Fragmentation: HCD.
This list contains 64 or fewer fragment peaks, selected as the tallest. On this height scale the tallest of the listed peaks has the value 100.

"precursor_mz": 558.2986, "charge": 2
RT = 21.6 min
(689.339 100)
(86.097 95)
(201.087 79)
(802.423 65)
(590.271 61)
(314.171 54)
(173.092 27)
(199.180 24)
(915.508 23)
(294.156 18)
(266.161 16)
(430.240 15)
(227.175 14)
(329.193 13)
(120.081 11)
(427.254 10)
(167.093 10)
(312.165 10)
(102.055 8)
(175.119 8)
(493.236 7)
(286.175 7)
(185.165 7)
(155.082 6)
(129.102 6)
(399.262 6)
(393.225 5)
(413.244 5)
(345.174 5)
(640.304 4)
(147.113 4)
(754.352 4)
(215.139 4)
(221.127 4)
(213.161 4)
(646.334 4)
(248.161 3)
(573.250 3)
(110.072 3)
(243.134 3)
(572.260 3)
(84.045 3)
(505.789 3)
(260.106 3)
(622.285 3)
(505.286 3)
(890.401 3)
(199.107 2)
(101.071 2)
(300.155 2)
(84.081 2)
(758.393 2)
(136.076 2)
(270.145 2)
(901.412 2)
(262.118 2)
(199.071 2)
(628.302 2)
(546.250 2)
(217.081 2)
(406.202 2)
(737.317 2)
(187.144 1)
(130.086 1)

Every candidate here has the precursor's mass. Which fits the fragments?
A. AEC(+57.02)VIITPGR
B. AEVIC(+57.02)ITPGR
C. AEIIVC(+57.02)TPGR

Choice C (AEIIVC(+57.02)TPGR).

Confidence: high
Fragment annotation:
84.045,immonium E-H2O
86.097,immonium L/I
102.055,immonium E
155.082,int(PG)
173.092,a_2
175.119,y_1
185.165,int(IV-CO)
199.107,int(TP)
199.180,int(II-CO)
201.087,b_2
213.161,int(IV)
215.139,int(EI-CO)
227.175,int(II)
243.134,int(EI)
260.106,int(VC(+57.02))
286.175,a_3
312.165,y_3-NH3
314.171,b_3
329.193,y_3
345.174,y_6^2
399.262,a_4
427.254,b_4
430.240,y_4
572.260,y_5-H2O
573.250,y_5-NH3
590.271,y_5
689.339,y_6
802.423,y_7
915.508,y_8